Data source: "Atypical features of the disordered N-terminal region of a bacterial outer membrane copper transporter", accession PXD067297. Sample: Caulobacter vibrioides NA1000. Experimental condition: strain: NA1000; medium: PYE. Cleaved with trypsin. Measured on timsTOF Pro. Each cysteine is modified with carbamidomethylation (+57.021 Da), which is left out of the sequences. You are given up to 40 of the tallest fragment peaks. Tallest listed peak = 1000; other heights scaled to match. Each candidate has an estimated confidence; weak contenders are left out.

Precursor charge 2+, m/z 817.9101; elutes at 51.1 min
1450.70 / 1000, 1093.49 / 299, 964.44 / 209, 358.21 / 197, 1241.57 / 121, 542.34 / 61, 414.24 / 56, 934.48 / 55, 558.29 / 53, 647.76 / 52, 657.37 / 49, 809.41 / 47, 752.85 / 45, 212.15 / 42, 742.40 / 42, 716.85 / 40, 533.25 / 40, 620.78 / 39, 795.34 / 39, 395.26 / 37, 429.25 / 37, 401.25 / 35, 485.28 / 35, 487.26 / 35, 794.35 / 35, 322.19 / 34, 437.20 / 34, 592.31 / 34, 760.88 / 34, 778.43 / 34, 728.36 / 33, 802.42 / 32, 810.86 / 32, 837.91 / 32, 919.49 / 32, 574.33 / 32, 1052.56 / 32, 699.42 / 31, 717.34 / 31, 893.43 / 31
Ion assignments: 794.35: y7+, 893.43: y8+ +V, 964.44: y9+ +A, 1093.49: y10+ +E, 620.78: y11++ +F, 1450.70: y13+ +PL, 395.26: b4+, 542.34: b5+ +F, 742.40: b7+ +EA, 716.85: y13-H2O++, 717.34: y13-NH3++, 809.41: precursor-NH3++, 358.21: internal PLF, 558.29: internal PLFEA
Candidate peptides:
  ALPLFEAVNDGAFDR (90%)
Elemental formula: C74H111N19O23; Monoisotopic mass: 1633.8100 Da; Mass error: -2.7 ppm; Bonds covered: 6 of 14; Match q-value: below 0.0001; Protein: CRP-family transcription regulator FtrB (ftrB, A0A0H3C866); Residues: 13-27; Species: Caulobacter vibrioides; Order not shown by the fragments: A1-L2, P3-L4, N9-R15